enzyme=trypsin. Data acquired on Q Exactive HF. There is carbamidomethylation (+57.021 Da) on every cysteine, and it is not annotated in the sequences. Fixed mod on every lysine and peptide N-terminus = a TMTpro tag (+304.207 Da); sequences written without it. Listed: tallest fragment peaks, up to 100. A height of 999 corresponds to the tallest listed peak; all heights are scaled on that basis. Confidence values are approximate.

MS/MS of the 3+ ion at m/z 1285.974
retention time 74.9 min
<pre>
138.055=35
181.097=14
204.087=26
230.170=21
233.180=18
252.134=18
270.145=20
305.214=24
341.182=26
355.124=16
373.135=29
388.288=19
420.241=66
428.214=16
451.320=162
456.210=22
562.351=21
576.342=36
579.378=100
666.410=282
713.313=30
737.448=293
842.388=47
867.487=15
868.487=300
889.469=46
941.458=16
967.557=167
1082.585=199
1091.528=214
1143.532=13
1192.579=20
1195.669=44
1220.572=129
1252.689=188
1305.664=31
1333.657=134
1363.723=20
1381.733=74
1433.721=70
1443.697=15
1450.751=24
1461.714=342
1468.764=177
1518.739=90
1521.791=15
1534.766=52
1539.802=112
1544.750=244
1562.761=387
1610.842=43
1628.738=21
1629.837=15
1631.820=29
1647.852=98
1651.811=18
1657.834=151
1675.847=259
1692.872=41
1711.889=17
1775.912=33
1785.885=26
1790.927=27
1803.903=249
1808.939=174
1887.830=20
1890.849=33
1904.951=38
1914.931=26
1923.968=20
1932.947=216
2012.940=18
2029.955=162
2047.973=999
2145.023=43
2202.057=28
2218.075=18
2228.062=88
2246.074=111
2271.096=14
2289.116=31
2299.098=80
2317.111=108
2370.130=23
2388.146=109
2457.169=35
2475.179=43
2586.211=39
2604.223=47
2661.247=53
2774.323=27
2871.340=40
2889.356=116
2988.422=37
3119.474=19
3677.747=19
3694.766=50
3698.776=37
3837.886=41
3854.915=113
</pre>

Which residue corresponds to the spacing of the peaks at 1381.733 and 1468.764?
It works out to 87.031, which fits serine (S) (residue mass 87.032).

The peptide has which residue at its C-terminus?
Lysine, written K.

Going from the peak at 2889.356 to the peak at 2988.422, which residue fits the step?
Observed difference: 99.066. Matching residue: valine (V). Residue mass: 99.068.

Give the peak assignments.
int(PTA-H2O)	252.134
int(PTA)	270.145
tag ion	305.214
int(PTAA)	341.182
int(QED-H2O)	355.124
int(QED)	373.135
b_1	420.241
int(PTAAS)	428.214
y_1	451.320
y_2-NH3	562.351
b_2	576.342
y_2	579.378
y_3	666.410
y_4	737.448
y_5	868.487
b_5	889.469
y_6	967.557
y_7	1082.585
b_7	1091.528
a_8	1192.579
y_8	1195.669
b_8	1220.572
y_9	1252.689
a_9	1305.664
b_9	1333.657
y_10-H2O	1363.723
y_10	1381.733
a_10	1433.721
b_10-H2O	1443.697
y_11-H2O	1450.751
b_10	1461.714
y_11	1468.764
y_12-H2O	1521.791
a_11	1534.766
y_12	1539.802
b_11-H2O	1544.750
b_11	1562.761
y_13	1610.842
a_12	1647.852
b_12-H2O	1657.834
b_12	1675.847
y_14	1711.889
a_13	1775.912
b_13-H2O	1785.885
y_15-H2O	1790.927
b_13	1803.903
y_15	1808.939
a_14	1904.951
b_14-H2O	1914.931
y_16	1923.968
b_14	1932.947
b_15-H2O	2029.955
b_15	2047.973
b_16	2145.023
a_17	2218.075
b_17-H2O	2228.062
b_17	2246.074
a_18	2289.116
b_18-H2O	2299.098
b_18	2317.111
b_19-H2O	2370.130
b_19	2388.146
b_20-H2O	2457.169
b_20	2475.179
b_21-H2O	2586.211
b_21	2604.223
b_22	2661.247
b_23	2774.323
b_24-H2O	2871.340
b_24	2889.356
b_25	2988.422
b_26	3119.474

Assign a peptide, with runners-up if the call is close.
* DRPSESDELQTIQEDPTAASEGLDVMASQK - secure

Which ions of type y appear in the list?
y1, y2, y3, y4, y5, y6, y7, y8, y9, y10, y11, y12, y13, y14, y15 and y16.

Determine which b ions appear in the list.
b1, b2, b5, b7, b8, b9, b10, b11, b12, b13, b14, b15, b16, b17, b18, b19, b20, b21, b22, b23, b24, b25 and b26.

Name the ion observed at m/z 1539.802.
That's y_12 at m/z 1539.802, in other words the last 12 residues (ASEGLDVMASQK), charge 1+.

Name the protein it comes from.
Myelin basic protein (Mbp, A0A8L2QCS8), residues 222 to 251.